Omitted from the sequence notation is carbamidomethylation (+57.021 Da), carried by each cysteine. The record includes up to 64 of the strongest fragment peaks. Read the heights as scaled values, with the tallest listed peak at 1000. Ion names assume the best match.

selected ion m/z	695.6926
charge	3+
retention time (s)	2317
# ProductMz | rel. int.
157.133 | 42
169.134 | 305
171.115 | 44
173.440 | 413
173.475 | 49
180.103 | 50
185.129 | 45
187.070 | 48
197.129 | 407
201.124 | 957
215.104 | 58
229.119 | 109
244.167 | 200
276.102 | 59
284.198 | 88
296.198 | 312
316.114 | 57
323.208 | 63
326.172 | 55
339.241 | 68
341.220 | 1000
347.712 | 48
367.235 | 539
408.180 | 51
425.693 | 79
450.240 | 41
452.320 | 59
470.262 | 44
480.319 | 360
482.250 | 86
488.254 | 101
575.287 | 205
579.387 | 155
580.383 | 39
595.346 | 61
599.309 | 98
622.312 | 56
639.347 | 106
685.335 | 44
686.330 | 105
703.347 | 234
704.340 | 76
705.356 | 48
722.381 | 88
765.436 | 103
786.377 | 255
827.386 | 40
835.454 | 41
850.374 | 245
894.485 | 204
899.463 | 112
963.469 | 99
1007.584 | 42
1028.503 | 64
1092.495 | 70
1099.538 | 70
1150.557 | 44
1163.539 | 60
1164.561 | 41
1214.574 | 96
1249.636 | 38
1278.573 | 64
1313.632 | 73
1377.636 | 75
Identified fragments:
- 244.167: y(2)
- 341.220: y(3)
- 171.115: y(3)^2
- 488.254: y(4)
- 575.287: y(5)
- 703.347: y(6)
- 850.374: y(7)
- 425.693: y(7)^2
- 963.469: y(8)
- 1092.495: y(9)
- 1163.539: y(10)
- 1278.573: y(11)
- 1377.636: y(12)
- 229.119: b(2)
- 326.172: b(3)
- 595.346: b(6)
- 323.208: y(3)-H2O
- 639.347: y(6)-CH4SO
- 685.335: y(6)-H2O
- 686.330: y(6)-NH3
- 899.463: y(8)-CH4SO
- 1028.503: y(9)-CH4SO
- 1214.574: y(11)-CH4SO
- 201.124: a(2)
- 157.133: internal-AI-CO
- 169.134: internal-PV-CO
- 185.129: internal-AI
- 187.070: internal-DA
- 197.129: internal-PV
- 215.104: internal-VD
- 276.102: internal-M(ox)Q
- 284.198: internal-VAI
- 296.198: internal-PVV
- 316.114: internal-DAE
- 367.235: internal-PVVA
- 480.319: internal-PVVAI
- 579.387: internal-PVVAIV
Ranking:
#1 DIPVVAIVDAELM(ox)QSM(ox)PPK, 0.99
Elemental formula: C91H153N21O30S2 | Mass error: +1.2 ppm | Bonds covered: 14 of 18 | Source protein: Alcohol dehydrogenase, iron-dependent (HMPREF0397_0443, D5RB58) | Location: 168-186 | Organism: Fusobacterium nucleatum | Residues whose order the peaks leave open: D1-I2, V4-A6, P18-K19

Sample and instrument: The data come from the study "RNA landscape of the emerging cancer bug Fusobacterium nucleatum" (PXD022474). Organism(s): Fusobacterium nucleatum subsp. nucleatum ATCC 23726. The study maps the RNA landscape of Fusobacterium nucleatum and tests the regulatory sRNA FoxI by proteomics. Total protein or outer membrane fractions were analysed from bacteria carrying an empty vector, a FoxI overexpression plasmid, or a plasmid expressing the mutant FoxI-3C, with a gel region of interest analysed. Sample conditions: strain: ATCC 23726. Digestion of the proteins employed trypsin. Setup: Orbitrap Fusion, HCD.